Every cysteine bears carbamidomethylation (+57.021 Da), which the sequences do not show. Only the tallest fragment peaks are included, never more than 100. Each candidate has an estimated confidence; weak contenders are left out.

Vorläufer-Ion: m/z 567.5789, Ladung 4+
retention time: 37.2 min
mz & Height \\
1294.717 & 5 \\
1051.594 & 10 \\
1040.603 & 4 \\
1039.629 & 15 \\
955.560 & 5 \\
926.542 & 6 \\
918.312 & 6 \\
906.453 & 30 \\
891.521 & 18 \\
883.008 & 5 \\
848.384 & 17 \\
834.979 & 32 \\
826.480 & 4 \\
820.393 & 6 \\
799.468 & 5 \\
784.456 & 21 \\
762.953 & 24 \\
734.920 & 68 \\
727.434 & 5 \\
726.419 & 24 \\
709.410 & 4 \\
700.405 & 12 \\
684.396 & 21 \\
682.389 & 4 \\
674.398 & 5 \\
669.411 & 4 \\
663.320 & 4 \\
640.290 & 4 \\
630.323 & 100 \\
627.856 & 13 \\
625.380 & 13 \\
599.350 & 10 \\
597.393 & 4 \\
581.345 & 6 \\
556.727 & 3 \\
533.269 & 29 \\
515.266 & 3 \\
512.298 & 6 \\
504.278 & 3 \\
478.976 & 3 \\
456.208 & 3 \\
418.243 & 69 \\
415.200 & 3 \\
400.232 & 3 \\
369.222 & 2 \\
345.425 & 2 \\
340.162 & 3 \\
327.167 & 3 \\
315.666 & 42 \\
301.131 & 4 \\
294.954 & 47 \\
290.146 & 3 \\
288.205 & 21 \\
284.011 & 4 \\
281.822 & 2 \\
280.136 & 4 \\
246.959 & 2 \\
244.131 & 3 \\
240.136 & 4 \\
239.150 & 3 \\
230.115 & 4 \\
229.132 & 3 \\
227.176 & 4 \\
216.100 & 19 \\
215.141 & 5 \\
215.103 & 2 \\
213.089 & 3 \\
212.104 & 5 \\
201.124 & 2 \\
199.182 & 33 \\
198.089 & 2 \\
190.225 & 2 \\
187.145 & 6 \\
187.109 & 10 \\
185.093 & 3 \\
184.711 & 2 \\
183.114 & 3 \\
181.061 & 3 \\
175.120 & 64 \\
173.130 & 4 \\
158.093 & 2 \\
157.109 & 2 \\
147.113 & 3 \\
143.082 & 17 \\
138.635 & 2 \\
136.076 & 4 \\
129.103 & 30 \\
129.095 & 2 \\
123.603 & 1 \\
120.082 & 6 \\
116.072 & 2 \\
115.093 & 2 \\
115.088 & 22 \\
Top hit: AASQKLTVTIVRAQGLPDKDR, probability 99%
Molecular formula: C97H171N31O31
Error: +4.7 ppm
Cleavages seen: 15 of 20
Protein: Synaptotagmin-16 (SYT16, Q17RD7)
Species: Homo sapiens
Order not fixed by the main ion series: V11-G15
Labelled peaks: 115.09 -> a2 | 143.08 -> b2 | 157.11 -> y1-H2O | 158.09 -> y1-NH3 | 173.13 -> TV-CO internal | 175.12 -> y1 | 183.11 -> TV-H2O internal | 185.09 -> PD-CO internal | 187.15 -> LT-CO internal | 198.09 -> SQ-H2O internal | 201.12 -> TV internal | 212.10 -> b3-H2O | 213.09 -> PD internal | 215.14 -> LT internal | 216.10 -> SQ internal | 230.12 -> b3 | 244.13 -> DK internal | 290.15 -> y2 | 315.67 -> y5²⁺ | 340.16 -> b4-H2O | 400.23 -> y3-H2O | 418.24 -> y3 | 456.21 -> PDKD internal | 515.27 -> y4-H2O | 533.27 -> y4 | 581.35 -> b6-H2O | 599.35 -> b6 | 627.86 -> y11²⁺ | 630.32 -> y5 | 682.39 -> b7-H2O | 684.40 -> y12²⁺ | 700.41 -> b7 | 734.92 -> y13²⁺ | 762.95 -> b15²⁺ | 784.46 -> y14²⁺ | 799.47 -> b8 | 834.98 -> y15²⁺ | 883.01 -> y16-NH3²⁺ | 891.52 -> y16²⁺ | 955.56 -> y17²⁺

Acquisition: The sample analysed here came from Homo sapiens. For digestion, trypsin was used. For these spectra the fragmentation method was HCD.